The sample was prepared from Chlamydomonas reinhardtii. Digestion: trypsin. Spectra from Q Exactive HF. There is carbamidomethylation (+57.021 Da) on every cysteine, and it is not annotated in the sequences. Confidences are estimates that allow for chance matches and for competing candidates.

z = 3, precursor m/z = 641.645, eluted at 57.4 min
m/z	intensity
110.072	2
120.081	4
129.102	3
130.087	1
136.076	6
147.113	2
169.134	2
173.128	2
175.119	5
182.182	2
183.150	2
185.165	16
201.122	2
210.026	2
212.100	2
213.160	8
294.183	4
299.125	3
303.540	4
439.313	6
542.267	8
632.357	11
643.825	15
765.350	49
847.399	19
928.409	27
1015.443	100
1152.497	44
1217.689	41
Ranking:
1. LVEAGSLTHSYPFCWR (fairly high)
Modifications: only the fixed ones
Calculated mass: 1921.9145 Da
Share of listed intensity explained: 68%
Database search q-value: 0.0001
Protein match: isoleucine--tRNA ligase (CHLRE_16g651750v5, A8J9F3)
Protein's organism: Chlamydomonas reinhardtii
Precursor neutral mass: 1921.913 Da
Peak assignments: y1 +R (175.119); y5 (765.350); y6 +Y (928.409); y7 +S (1015.443); y8 +H (1152.497); b2 +LV (213.160); a2 (185.165); internal-SL-CO (173.128); internal-SL (201.122); immonium H (110.072); immonium F (120.081); immonium Y (136.076)